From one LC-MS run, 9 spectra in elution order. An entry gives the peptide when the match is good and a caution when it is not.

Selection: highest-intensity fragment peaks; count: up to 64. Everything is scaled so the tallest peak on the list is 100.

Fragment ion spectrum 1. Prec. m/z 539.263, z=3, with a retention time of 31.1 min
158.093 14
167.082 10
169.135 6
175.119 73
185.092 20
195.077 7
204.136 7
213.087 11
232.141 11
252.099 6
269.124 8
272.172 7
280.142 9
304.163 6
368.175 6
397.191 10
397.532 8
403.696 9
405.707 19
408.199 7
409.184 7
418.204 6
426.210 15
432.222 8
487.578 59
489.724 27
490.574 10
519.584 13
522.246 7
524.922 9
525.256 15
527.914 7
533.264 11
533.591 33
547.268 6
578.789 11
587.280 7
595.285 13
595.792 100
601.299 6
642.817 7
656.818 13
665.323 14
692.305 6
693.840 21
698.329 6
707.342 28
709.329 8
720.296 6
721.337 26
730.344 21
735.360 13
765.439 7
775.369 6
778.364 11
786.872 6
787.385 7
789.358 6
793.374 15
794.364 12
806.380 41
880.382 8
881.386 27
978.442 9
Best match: (+26.02)-EGGRPMRPNYQER (confidence 85%)
Monoisotopic mass: 1614.7685 Da | Neutral mass: 1614.767 Da
Peak identities:
595.792,y9++
175.119,y1+
487.578,y12+++
806.380,y6+
533.591,precursor-NH3+++
721.337,b12++
693.840,y11-NH3++
185.092,a2+
405.707,b7++
426.210,b4+
793.374,b7-NH3+
665.323,y10-NH3++
158.093,y1-NH3+
595.285,y4+
656.818,b11++
213.087,b2+
533.264,precursor-H2O+++
397.191,b7-NH3++
403.696,y6++
709.329,y5+
432.222,y3+
195.077,b2-H2O+
409.184,b4-NH3+
408.199,b4-H2O+
587.280,y9-NH3++
547.268,y8++
304.163,y2+
692.305,y5-NH3+
252.099,b3-H2O+
789.358,y6-NH3+

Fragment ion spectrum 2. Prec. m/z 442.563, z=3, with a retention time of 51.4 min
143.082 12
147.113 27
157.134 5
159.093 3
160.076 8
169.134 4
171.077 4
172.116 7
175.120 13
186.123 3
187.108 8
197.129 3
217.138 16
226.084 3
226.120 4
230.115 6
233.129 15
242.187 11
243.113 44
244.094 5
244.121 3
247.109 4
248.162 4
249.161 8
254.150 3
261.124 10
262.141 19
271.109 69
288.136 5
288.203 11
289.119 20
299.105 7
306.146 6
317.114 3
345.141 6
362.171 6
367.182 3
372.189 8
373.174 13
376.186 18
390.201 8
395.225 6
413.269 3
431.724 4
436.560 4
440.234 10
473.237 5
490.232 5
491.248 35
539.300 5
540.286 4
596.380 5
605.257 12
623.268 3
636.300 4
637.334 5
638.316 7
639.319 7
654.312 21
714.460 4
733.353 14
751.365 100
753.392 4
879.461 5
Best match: (+42.01)-QYLKPYTQDK (confidence 90%)
Monoisotopic mass: 1324.6663 Da | Neutral mass: 1324.667 Da
Peak identities:
751.365,y6+
491.248,y4+
147.113,y1+
654.312,y5+
262.141,y2+
376.186,y6++
233.129,PY-CO internal
733.353,y6-H2O+
373.174,y3-NH3+
143.082,a1+
605.257,PYTQD internal
242.187,LK internal
261.124,PY internal
440.234,y7++
390.201,y3+
372.189,y3-H2O+
230.115,TQ internal
345.141,TQD internal
362.171,PYT internal
306.146,a2+
490.232,PYTQ internal
244.094,QD internal
473.237,y4-H2O+
879.461,y7+
436.560,precursor-H2O+++
171.077,b1+
431.724,y7-NH3++
636.300,y5-H2O+
367.182,y6-H2O++
317.114,b2-NH3+

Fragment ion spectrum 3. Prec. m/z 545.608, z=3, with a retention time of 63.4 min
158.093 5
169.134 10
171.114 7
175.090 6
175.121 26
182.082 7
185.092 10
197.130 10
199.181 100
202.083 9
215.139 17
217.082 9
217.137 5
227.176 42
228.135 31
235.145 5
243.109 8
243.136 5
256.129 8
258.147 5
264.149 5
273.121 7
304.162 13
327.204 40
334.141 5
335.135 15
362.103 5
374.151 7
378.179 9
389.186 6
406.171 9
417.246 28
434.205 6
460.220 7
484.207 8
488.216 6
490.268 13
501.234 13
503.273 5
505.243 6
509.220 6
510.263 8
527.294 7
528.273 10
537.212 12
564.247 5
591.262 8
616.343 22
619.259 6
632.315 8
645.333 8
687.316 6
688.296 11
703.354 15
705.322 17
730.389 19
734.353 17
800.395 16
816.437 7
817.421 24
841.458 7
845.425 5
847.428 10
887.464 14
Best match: (+42.01)-KSENFGLSNAQLER (confidence 90%)
Monoisotopic mass: 1633.8060 Da | Protein match: Troponin T (692913, A0A8R2C620) | Taxon: Bombyx mori | Neutral mass: 1633.802 Da
Peak identities:
417.246,y3+
175.121,y1+
817.421,y7+
616.343,y5+
730.389,y6+
705.322,b6+
800.395,b7-H2O+
501.234,b4+
304.162,y2+
688.296,b6-NH3+
185.092,b3-H2O++
528.273,y4-NH3+
484.207,b4-NH3+
273.121,SNA internal
171.114,b1+
527.294,y4-H2O+
687.316,b6-H2O+
264.149,y4-H2O++
258.147,b2+
158.093,y1-NH3+

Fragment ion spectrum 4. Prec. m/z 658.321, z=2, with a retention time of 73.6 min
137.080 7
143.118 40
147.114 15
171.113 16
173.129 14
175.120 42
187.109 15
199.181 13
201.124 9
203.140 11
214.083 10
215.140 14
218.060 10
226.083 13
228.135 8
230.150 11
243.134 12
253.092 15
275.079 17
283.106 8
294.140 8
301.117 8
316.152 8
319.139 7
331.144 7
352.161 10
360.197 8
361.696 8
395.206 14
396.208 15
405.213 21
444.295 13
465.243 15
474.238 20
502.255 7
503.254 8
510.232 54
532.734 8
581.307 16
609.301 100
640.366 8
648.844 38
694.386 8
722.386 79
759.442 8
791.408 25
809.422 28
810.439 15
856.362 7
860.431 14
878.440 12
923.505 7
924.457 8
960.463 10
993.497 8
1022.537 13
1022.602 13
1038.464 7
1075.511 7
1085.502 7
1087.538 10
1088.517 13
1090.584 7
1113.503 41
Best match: SIH(+57.02)DVISSC(+57.02)GIA (confidence 55%); alternatively (+57.02)-SIHDVISSC(+57.02)GIA (confidence 20%)
Neutral mass: 1314.627 Da
Peak identities for the leading candidate:
609.301,b5+
722.386,b6+
510.232,b4+
1113.503,b10+
143.118,GI-CO internal
809.422,b7+
791.408,b7-H2O+
405.213,b7++
171.113,GI internal
581.307,a5+
396.208,b7-H2O++
395.206,b3+
173.129,a2+
878.440,b8-H2O+
203.140,y2+
218.060,C(+57.02)G internal
201.124,b2+
694.386,a6+
361.696,b6++
1038.464,b9-H2O+
1085.502,a10+
331.144,C(+57.02)GI internal

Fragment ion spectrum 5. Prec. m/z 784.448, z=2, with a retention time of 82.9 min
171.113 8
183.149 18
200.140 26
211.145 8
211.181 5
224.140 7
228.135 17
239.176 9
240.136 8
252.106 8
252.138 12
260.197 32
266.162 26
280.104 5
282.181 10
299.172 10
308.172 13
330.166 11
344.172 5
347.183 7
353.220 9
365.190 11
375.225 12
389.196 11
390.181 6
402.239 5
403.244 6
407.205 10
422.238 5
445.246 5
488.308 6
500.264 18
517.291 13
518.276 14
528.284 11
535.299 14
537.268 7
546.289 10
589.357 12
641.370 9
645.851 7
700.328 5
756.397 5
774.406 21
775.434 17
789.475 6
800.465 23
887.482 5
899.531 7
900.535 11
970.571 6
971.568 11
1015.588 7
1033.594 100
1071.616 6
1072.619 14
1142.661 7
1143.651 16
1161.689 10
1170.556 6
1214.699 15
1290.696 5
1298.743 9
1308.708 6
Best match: (+42.01)-LNHKPFTVTIDIK (confidence 75%)
Neutral mass: 1566.881 Da
Peak identities:
1033.594,y9+
260.197,y2+
266.162,HK internal
775.434,precursor-H2O++
518.276,b4-NH3+
535.299,b4+
375.225,y3+
589.357,y5+
252.138,b2-H2O+
330.166,TID internal
389.196,b3-H2O+
407.205,b3+
1161.689,y10+
546.289,PFTVT internal
641.370,y11-NH3++
1298.743,y11+
645.851,b11-H2O++
1015.588,y9-H2O+
789.475,y7+
488.308,y4+
390.181,b3-NH3+
1308.708,b11+
1290.696,b11-H2O+
445.246,PFTV internal

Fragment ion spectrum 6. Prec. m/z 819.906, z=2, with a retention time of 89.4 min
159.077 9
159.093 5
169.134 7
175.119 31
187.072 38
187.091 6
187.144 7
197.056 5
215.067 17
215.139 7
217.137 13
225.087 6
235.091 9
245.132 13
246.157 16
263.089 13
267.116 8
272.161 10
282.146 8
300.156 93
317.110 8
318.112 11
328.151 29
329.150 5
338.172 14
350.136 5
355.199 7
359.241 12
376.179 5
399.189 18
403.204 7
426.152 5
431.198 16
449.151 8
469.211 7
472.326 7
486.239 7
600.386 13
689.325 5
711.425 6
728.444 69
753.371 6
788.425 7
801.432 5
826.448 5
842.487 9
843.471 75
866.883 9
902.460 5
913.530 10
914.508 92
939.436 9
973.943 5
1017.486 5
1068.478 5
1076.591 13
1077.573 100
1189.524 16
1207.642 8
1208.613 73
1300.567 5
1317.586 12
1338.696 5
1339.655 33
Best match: GEIMMYAN(+0.98)QQLLAR (confidence 99%)
Monoisotopic mass: 1637.7905 Da | Neutral mass: 1637.797 Da
Peak identities:
1077.573,y9+
300.156,b3+
914.508,y8+
843.471,y7+
1208.613,y10+
728.444,y6+
187.072,b2+
1339.655,y11+
175.119,y1+
431.198,b4+
246.157,y2+
600.386,y5+
263.089,MM internal
217.137,IM-CO internal
245.132,IM internal
359.241,y3+
272.161,a3+
159.077,a2+
282.146,b3-H2O+
472.326,y4+
403.204,a4+
350.136,YAN(+0.98) internal
426.152,MMY internal
826.448,y7-NH3+

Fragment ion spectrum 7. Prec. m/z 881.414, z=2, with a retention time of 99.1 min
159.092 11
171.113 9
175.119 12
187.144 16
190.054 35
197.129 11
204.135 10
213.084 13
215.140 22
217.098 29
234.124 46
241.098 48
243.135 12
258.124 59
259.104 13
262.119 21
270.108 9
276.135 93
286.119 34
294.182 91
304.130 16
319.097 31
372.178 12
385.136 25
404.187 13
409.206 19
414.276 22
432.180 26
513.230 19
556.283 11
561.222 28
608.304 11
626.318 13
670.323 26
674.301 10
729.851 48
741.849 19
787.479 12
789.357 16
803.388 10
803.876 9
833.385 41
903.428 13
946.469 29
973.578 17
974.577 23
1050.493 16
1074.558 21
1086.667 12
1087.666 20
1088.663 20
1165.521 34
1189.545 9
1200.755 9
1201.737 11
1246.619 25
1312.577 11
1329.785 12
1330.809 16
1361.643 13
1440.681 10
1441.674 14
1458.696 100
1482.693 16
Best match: (+42.01)-NFPDGDKLYNFDFK (confidence 80%)
Neutral mass: 1760.813 Da
Peak identities:
1458.696,y12+
276.135,a2+
294.182,y2+
729.851,y12++
234.124,NF-CO internal
833.385,y6+
286.119,b2-H2O+
946.469,y7+
670.323,y5+
1246.619,y10+
385.136,PDGD internal
262.119,NF internal
1074.558,y8+
513.230,PDGDK internal
409.206,y3+
304.130,b2+
1441.674,y12-NH3+
1361.643,y11+
626.318,PDGDKL internal
556.283,y4+
1440.681,y12-H2O+
803.388,y13++
270.108,PDG internal

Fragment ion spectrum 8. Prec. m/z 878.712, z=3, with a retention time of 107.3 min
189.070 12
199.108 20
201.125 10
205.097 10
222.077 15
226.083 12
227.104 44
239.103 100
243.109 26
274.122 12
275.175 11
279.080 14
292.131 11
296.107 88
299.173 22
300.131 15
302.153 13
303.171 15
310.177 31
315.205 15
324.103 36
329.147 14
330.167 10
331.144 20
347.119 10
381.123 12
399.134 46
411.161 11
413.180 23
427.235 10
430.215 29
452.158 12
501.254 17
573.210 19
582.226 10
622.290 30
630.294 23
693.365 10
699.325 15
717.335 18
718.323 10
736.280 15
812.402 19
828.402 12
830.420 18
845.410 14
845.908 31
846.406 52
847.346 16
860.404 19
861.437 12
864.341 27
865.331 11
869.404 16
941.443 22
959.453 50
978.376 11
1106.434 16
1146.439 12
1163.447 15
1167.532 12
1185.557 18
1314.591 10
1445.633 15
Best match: MGIQAESLEPEWC(+57.02)YQNQGLC(+57.02)YG isolated at M+1 (confidence 95%)
Monoisotopic mass: 2632.1032 Da | Neutral mass: 2633.114 Da (M+1 peak)
Peak identities:
239.103,y2+
959.453,b9+
399.134,y3+
430.215,b4+
864.341,PEWC(+57.02)YQ internal
413.180,b4-NH3+
630.294,b6+
941.443,b9-H2O+
299.173,GIQ internal
331.144,GLC(+57.02) internal
812.402,b8-H2O+
1185.557,b11+
830.420,b8+
717.335,b7+
501.254,b5+
699.325,b7-H2O+
300.131,NQG internal
736.280,PEWC(+57.02)Y internal
329.147,QAE internal
302.153,b3+
1167.532,b11-H2O+
452.158,C(+57.02)YQ internal
189.070,b2+
381.123,y3-H2O+
330.167,ESL internal

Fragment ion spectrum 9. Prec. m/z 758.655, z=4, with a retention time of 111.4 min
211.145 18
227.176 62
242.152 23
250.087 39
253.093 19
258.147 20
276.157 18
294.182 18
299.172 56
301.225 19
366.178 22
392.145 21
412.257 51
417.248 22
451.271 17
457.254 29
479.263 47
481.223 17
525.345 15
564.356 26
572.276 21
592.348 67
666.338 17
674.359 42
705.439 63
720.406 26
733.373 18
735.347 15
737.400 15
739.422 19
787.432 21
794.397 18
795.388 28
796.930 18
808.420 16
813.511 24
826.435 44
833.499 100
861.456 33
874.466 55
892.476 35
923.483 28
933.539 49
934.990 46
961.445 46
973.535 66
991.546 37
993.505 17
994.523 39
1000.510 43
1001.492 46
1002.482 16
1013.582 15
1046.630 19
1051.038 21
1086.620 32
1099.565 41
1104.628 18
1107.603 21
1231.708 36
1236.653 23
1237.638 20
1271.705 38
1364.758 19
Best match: LLDHILQPTMFEDIKEIAKEYNIEK isolated at M+1 (confidence 99%)
Monoisotopic mass: 3029.5784 Da | Neutral mass: 3030.591 Da (M+1 peak)
Peak identities:
833.499,b7+
592.348,b5+
705.439,b6+
227.176,b2+
479.263,b4+
934.990,y15++
1000.510,y16++
674.359,y11-NH3++
1099.565,y18++
994.523,y8+
861.456,y14++
457.254,b8-NH3++
795.388,y6+
923.483,y7+
564.356,a5+
1236.653,y10+
242.152,LQ internal
417.248,b7++
366.178,LDH internal
392.145,FED internal
1107.603,y9+
1051.038,y17++
258.147,y2-H2O+
253.093,DH internal
739.422,y12++
1364.758,y11+
796.930,y13++
276.157,y2+
733.373,y18+++
666.338,y5+
451.271,a4+
1013.582,b9-H2O+

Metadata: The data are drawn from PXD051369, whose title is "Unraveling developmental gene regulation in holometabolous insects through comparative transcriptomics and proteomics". The biological material was derived from Bombyx mori. Conditions of this sample: material: whole animal; time: pupa, day 3 post-pupation; stage: pupa. The proteins underwent trypsin digestion. For these measurements the instrument was Orbitrap Exploris 480 and fragmentation was done by HCD.